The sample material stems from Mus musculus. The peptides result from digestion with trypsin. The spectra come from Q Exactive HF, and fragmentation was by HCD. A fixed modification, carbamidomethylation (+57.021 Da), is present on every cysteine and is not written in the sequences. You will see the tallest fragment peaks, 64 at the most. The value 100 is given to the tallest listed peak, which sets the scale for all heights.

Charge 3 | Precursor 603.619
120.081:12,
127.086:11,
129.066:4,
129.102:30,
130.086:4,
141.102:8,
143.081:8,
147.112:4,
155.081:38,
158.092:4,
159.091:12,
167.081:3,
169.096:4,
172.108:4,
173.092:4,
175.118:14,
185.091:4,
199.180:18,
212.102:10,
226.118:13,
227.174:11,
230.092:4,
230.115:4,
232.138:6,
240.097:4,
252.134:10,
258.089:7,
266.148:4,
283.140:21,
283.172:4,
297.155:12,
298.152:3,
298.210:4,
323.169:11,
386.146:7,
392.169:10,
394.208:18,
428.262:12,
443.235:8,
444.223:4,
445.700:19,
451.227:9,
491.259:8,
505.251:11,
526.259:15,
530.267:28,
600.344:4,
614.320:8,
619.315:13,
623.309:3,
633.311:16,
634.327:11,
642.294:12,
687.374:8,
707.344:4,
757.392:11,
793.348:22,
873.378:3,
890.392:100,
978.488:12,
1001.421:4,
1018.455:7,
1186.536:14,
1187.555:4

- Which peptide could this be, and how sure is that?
  ATQPAGPPAQPCQLCGR, almost certain, 99%

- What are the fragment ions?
  890.392 y7, 155.081 b2-18, 793.348 y6, 283.140 b3-18, 445.700 y7^2+, 394.208 internal PPAQ, 633.311 y5, 526.259 b6, 175.118 y1, 1186.536 y10, 226.118 internal QP, 297.155 internal QPA, 642.294 y11^2+, 505.251 y4, 323.169 internal PAGP, 392.169 y3, 252.134 internal GPP, 451.227 b5-18, 141.102 internal PA-28, 491.259 internal PPAQP, 386.146 internal QPC, 1018.455 y8, 258.089 internal PC, 232.138 y2, 1001.421 y8-17, 173.092 b2, 169.096 internal PA, 266.148 internal PPA, 158.092 y1-17, 129.066 internal AG, 623.309 b7

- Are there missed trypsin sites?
  No.

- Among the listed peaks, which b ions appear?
  b2, b6 and b7.

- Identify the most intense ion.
  The peak at m/z 890.392 is y7: the last 7 residues (PCQLCGR), charge 1+.